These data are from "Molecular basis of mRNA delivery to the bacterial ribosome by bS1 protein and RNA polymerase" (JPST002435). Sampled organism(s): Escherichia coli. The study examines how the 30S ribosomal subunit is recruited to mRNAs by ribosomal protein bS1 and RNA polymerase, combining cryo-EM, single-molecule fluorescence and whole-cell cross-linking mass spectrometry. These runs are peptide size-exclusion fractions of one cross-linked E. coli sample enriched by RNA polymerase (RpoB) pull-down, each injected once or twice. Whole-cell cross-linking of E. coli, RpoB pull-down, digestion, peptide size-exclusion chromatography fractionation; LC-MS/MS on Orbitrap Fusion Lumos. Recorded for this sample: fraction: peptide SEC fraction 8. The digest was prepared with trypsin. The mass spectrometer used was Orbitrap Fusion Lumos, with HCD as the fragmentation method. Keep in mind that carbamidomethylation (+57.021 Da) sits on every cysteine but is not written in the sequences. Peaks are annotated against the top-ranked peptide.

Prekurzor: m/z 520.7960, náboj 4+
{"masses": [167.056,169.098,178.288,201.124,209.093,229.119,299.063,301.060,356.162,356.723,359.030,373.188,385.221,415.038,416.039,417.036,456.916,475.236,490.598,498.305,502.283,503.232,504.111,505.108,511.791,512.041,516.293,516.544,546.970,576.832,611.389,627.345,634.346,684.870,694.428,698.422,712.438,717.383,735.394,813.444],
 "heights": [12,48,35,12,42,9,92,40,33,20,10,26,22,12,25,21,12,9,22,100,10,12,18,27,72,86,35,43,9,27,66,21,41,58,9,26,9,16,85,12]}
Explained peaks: 698.422 [y_6], 576.832 [y_10++], 634.346 [y_11++ +D], 684.870 [y_12++ +T], 456.916 [y_12+++], 735.394 [y_13++ +T], 490.598 [y_13+++], 385.221 [b_3 +RVE], 498.305 [b_4 +L], 611.389 [b_5 +I], 712.438 [b_6 +T], 356.723 [b_6++], 694.428 [b_6-H2O], 516.293 [precursor-H2O++++], 516.544 [precursor-NH3++++], 201.124 [internal-VE-CO], 229.119 [internal-VE]
Sequence: RVELITTDGFLHPNQVLK
Estimated confidence: probable, 90%
Monoisotopic mass: 2079.1477 Da | Intensity explained: 46% | Bonds covered: 7 of 17 | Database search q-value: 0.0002 | From protein: Pantothenate kinase (coaA, P0A6I5) | Location: 120-137 | Organism: Escherichia coli | Precursor neutral mass: 2079.155 Da